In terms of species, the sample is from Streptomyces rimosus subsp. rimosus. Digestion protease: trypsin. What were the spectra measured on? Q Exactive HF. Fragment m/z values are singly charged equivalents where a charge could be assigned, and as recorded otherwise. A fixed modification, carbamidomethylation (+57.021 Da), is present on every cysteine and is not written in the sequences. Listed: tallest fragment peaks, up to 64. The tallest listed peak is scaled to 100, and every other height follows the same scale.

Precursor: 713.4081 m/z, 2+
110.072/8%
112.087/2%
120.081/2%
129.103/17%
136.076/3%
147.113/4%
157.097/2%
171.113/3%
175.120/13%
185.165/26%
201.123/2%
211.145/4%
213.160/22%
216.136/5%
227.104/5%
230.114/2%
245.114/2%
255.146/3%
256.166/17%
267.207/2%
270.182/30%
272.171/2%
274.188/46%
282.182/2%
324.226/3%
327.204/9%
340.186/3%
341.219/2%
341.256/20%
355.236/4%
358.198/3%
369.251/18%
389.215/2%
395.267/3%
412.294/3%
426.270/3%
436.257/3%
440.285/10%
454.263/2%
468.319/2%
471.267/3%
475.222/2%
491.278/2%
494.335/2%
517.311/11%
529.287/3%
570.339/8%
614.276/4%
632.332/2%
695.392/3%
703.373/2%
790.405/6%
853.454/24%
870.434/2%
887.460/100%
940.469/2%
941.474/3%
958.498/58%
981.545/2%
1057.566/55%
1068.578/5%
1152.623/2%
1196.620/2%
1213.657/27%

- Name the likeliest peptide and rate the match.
  LVGVVAPSADKDVR
Estimated probability: 99%

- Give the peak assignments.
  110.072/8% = unassigned
112.087/2% = immonium R-NH3
120.081/2% = unassigned
129.103/17% = internal VG-CO
136.076/3% = unassigned
147.113/4% = unassigned
157.097/2% = internal VG
171.113/3% = internal VA
175.120/13% = y_1
185.165/26% = a_2
201.123/2% = unassigned
211.145/4% = unassigned
213.160/22% = b_2
216.136/5% = unassigned
227.104/5% = unassigned
230.114/2% = unassigned
245.114/2% = unassigned
255.146/3% = unassigned
256.166/17% = internal VGV
267.207/2% = unassigned
270.182/30% = b_3
272.171/2% = unassigned
274.188/46% = y_2
282.182/2% = unassigned
324.226/3% = unassigned
327.204/9% = internal GVVA
340.186/3% = unassigned
341.219/2% = unassigned
341.256/20% = a_4
355.236/4% = internal VGVV
358.198/3% = unassigned
369.251/18% = b_4
389.215/2% = y_3
395.267/3% = unassigned
412.294/3% = unassigned
426.270/3% = unassigned
436.257/3% = unassigned
440.285/10% = unassigned
454.263/2% = unassigned
468.319/2% = b_5
471.267/3% = unassigned
475.222/2% = unassigned
491.278/2% = unassigned
494.335/2% = unassigned
517.311/11% = y_4
529.287/3% = y_10 2+
570.339/8% = unassigned
614.276/4% = internal PSADKD
632.332/2% = y_5
695.392/3% = unassigned
703.373/2% = y_6
790.405/6% = y_7
853.454/24% = unassigned
870.434/2% = y_8-NH3
887.460/100% = y_8
940.469/2% = unassigned
941.474/3% = y_9-NH3
958.498/58% = y_9
981.545/2% = unassigned
1057.566/55% = y_10
1068.578/5% = unassigned
1152.623/2% = b_12
1196.620/2% = y_12-NH3
1213.657/27% = y_12

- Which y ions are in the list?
  y1, y2, y3, y4, y5, y6, y7, y8, y9, y10 and y12.